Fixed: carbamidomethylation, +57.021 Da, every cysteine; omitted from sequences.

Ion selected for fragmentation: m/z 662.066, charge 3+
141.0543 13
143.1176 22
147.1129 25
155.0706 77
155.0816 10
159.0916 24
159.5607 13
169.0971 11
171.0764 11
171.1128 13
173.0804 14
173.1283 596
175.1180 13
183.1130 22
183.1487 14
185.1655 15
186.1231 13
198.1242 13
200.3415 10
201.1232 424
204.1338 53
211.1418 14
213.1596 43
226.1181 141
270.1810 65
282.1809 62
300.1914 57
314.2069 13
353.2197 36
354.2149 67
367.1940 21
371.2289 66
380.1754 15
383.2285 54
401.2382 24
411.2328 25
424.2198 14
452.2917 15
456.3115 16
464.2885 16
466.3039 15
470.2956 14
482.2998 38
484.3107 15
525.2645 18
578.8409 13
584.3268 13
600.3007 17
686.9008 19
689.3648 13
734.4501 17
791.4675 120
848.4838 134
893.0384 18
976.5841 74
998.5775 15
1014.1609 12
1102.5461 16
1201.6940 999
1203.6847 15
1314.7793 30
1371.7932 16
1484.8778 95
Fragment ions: nothing assigned
Assignment: no peptide assigned

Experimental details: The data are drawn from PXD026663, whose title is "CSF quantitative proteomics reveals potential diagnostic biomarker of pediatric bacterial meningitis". The sample material stems from Homo sapiens. CSF 50 ul, RapigestSF denaturation, DTT reduction, IAM alkylation, overnight trypsin digestion, desalting; nanoLC (EASY-nLC 1000) Q Exactive Plus, 120 min gradient, DDA HCD. The protein sample was treated with trypsin for digestion. Processing: isotope clusters collapsed and converted to charge 1; other peaks left as measured.